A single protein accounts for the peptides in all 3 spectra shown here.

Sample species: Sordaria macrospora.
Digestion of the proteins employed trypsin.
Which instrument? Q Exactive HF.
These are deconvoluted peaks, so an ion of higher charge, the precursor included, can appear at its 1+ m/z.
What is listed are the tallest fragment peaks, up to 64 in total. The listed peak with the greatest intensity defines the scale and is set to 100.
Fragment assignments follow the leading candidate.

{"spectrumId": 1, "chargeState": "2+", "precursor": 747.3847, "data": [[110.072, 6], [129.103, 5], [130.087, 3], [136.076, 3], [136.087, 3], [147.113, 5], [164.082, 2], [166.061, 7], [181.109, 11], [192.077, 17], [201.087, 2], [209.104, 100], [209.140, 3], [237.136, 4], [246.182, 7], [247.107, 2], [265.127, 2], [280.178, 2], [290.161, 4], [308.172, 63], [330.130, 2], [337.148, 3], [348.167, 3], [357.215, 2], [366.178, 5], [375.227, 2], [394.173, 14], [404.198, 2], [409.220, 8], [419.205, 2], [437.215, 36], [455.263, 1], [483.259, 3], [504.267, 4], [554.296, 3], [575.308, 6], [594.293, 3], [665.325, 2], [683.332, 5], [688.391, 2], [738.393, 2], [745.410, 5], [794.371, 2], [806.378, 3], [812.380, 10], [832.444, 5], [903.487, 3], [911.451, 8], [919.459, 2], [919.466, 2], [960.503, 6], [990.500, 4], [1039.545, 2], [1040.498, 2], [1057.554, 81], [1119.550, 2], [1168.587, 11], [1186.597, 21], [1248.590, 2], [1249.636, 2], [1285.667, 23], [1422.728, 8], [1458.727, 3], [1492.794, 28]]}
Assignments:
ion	m/z
y1	147.113
y2	246.182
y3	375.227
y4	504.267
y5	575.308
y6	688.391
y7	745.410
y8	832.444
y9	903.487
y10	960.503
y11	1057.554
y12	1186.597
y13	1285.667
y14	1422.728
b2	209.104
b3	308.172
b4	437.215
b9	806.378
b10	919.466
b11	990.500
b12	1119.550
b13	1248.590
y1-H2O	129.103
y1-NH3	130.087
y3-H2O	357.215
y11-H2O	1039.545
y12-H2O	1168.587
b3-H2O	290.161
b4-H2O	419.205
b8-H2O^2	366.178
b14-H2O^2	665.325
a2	181.109
a3	280.178
a4	409.220
int. AE	201.087
int. HV-CO	209.140
int. HV	237.136
int. AEE	330.130
int. PGASGL	483.259
H immonium	110.072
Shortlist: {"AHVEPGASGLAEEVK": "99%"}

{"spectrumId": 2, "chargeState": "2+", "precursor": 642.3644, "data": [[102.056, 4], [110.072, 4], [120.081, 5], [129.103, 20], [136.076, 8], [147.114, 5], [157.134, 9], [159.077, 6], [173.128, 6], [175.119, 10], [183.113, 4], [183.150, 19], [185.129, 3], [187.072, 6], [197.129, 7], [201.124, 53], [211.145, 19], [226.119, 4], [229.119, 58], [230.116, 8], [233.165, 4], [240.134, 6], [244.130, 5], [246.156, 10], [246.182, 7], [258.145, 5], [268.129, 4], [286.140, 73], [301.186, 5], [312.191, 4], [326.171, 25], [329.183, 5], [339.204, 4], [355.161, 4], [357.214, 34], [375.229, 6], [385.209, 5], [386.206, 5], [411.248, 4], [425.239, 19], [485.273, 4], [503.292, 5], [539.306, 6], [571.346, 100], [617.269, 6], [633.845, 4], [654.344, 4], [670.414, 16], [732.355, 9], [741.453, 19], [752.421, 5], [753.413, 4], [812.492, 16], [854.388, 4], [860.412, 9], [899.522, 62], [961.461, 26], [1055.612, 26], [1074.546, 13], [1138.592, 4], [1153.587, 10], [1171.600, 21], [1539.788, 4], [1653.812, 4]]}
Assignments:
ion	m/z
y1	147.114
y2	246.182
y3	375.229
y5	571.346
y6	670.414
y7	741.453
y8	812.492
y9	899.522
y11	1055.612
b2	229.119
b3	286.140
b4	385.209
y1-H2O	129.103
y3-H2O	357.214
b3-H2O	268.129
a2	201.124
a3	258.145
int. SA	159.077
int. EG	187.072
int. VP	197.129
int. GVS-H2O	226.119
int. SAA	230.116
int. GVS	244.130
int. PVE	326.171
int. VSAA	329.183
int. AAVP	339.204
int. VPVE	425.239
E immonium	102.056
Shortlist: {"VEGVSAAVPVEVK": "99%"}

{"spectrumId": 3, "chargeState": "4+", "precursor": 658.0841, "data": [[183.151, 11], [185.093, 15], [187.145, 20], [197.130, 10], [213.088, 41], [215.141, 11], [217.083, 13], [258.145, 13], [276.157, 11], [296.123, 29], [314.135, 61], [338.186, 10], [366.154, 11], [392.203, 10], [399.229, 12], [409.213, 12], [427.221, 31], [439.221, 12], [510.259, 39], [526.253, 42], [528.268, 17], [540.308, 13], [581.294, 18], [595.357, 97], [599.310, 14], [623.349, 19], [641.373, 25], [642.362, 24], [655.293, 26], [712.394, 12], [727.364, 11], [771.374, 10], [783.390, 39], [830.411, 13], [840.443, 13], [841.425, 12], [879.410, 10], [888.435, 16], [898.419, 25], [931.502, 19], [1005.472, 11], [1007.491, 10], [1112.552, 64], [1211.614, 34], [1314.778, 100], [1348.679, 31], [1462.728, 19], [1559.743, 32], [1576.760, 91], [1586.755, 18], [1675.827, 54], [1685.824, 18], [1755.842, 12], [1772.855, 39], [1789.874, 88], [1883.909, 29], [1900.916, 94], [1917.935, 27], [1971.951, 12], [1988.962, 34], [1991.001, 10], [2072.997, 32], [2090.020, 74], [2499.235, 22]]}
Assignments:
ion	m/z
y2	276.157
y3	439.221
y4	526.253
y5	655.293
y6	783.390
y6^2	392.203
y7	898.419
y9	1112.552
y10	1211.614
y11	1348.679
y12	1462.728
y13	1576.760
y14	1675.827
y15	1789.874
y16	1917.935
y17	1988.962
y18	2090.020
b4	427.221
b5	540.308
b7	712.394
b8	840.443
y2-H2O	258.145
y13-NH3	1559.743
y15-NH3	1772.855
y16-NH3	1900.916
y17-NH3	1971.951
y18-NH3	2072.997
y22-NH3	2499.235
b4-H2O	409.213
b6-H2O	623.349
a2	183.151
a4	399.229
int. PD-CO	185.093
int. TL-CO	187.145
int. TL-H2O	197.130
int. PD	213.088
int. TL	215.141
int. DT	217.083
int. PDT-H2O	296.123
int. PDT	314.135
int. HVT	338.186
int. NNH	366.154
int. PDTLT	528.268
int. PDTLTA	599.310
Shortlist: {"IPDTLTAQNVNNHVTLDKESYEK": "99%"}

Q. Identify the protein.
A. Uncharacterized protein (SMACR_06292, A0A8S8ZWH9).

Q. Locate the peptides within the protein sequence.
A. IPDTLTAQNVNNHVTLDKESYEK (90-112), AHVEPGASGLAEEVK (255-269), VEGVSAAVPVEVK (521-533).

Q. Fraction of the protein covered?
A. Sequence coverage: 51/807 residues, 6%.